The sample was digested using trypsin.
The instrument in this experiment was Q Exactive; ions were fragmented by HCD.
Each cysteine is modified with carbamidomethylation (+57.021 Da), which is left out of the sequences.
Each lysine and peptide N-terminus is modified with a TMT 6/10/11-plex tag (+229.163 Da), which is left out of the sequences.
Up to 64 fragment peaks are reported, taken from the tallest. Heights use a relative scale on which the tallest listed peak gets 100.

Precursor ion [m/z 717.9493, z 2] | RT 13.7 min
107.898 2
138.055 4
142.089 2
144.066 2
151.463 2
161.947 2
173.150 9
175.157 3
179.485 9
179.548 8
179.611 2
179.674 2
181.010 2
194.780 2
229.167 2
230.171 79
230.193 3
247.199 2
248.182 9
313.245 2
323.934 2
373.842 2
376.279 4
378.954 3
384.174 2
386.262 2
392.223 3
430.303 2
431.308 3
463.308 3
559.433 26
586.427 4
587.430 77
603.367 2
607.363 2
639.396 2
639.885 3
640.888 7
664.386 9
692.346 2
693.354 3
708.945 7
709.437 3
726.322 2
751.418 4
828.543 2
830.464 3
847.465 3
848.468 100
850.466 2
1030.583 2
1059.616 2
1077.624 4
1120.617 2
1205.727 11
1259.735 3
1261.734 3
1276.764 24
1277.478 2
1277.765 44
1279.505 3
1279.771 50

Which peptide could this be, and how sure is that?
KPSGGSSK (99%)

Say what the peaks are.
848.468 -> y7+; 230.171 -> intact tag; 587.430 -> b1+; 559.433 -> a1+; 664.386 -> y5+; 708.945 -> p-H2O++; 376.279 -> y1+; 751.418 -> y6+; 830.464 -> y7-H2O+; 709.437 -> p-NH3++; 463.308 -> y2+; 828.543 -> b4+; 1059.616 -> b7+; 607.363 -> y4+

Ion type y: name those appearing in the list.
y1, y2, y4, y5, y6 and y7.

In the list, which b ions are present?
b1, b4 and b7.

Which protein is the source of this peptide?
Heterochromatin protein 1-binding protein 3 (HP1BP3, Q5SSJ5), residues 518 to 525.

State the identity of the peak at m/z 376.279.
m/z 376.279 = y1+; the last residue (K), charge 1+.